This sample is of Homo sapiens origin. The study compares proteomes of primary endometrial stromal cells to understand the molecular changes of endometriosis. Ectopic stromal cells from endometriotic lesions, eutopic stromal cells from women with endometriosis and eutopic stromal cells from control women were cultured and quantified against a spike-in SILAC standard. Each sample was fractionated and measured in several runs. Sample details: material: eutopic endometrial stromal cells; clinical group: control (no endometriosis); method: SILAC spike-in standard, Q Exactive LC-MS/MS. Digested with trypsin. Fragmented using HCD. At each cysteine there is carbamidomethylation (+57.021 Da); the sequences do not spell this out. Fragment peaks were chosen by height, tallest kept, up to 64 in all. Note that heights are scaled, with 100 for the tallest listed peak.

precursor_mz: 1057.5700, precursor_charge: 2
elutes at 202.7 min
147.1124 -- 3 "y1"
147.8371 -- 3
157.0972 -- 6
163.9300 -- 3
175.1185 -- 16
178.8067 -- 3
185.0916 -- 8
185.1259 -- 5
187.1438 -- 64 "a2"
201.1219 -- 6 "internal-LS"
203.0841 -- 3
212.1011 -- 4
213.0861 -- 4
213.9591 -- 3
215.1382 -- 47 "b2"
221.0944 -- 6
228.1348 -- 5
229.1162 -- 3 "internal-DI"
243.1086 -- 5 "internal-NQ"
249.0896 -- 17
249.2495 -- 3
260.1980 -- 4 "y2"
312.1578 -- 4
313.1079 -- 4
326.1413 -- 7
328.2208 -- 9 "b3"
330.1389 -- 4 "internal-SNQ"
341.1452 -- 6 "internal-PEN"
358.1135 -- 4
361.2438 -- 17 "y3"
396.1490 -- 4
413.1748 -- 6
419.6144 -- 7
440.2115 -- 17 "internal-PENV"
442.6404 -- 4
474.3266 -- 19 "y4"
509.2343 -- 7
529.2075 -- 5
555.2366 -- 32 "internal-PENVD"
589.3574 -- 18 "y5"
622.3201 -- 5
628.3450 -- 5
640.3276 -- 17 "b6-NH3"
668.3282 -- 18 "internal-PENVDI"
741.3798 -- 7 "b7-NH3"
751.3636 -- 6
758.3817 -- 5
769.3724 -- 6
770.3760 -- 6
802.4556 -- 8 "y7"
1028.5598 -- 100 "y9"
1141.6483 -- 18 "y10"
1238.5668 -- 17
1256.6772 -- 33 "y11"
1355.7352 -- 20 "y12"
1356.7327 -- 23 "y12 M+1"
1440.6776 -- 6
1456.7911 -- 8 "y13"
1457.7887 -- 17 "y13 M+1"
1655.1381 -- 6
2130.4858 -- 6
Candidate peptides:
1. TILSNQTVDIPENVDITLK isolated at M+1 (confidence 0.75)
2. TILSN(+0.98)QTVDIPENVDITLK (confidence 0.10)
3. TILSNQ(+0.98)TVDIPENVDITLK (confidence 0.05)
Protein match: Large ribosomal subunit protein uL6 (RPL9, P32969)
Residues: 3-21
Organism: Homo sapiens
Neutral mass: 2113.125 Da (M+1 peak)